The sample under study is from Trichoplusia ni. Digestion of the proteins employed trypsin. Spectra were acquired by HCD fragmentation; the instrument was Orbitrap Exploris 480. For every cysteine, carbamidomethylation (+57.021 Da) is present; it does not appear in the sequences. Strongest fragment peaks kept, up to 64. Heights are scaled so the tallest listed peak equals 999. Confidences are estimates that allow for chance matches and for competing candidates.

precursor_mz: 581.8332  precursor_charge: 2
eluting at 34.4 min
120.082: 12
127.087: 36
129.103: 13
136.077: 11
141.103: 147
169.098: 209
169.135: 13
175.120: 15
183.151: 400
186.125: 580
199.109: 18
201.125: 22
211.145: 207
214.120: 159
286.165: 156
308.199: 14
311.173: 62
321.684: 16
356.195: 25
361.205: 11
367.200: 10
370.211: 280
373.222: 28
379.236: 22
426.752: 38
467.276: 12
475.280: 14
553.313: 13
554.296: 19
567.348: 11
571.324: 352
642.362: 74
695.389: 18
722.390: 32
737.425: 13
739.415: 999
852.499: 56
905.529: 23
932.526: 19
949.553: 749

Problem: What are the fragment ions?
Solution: 175.120 (y1), 373.222 (y3), 571.324 (y5), 286.165 (y5^2), 642.362 (y6), 321.684 (y6^2), 739.415 (y7), 370.211 (y7^2), 852.499 (y8), 426.752 (y8^2), 949.553 (y9), 475.280 (y9^2), 214.120 (b2), 311.173 (b3), 356.195 (y3-NH3), 553.313 (y5-H2O), 554.296 (y5-NH3), 722.390 (y7-NH3), 361.205 (y7-H2O^2), 932.526 (y9-NH3), 186.125 (a2), 141.103 (internal-PA-CO), 169.098 (internal-PA), 183.151 (internal-PL-CO), 199.109 (internal-PT), 211.145 (internal-PL), 308.199 (internal-PLP), 367.200 (internal-PAPT), 379.236 (internal-PLPA)

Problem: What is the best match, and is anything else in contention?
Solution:
1) NVPLPAPTPTR [near certain, 99%]

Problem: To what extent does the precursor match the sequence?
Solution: Calc. m/z 581.8326, error +1.1 ppm.

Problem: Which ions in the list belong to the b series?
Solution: b2 and b3.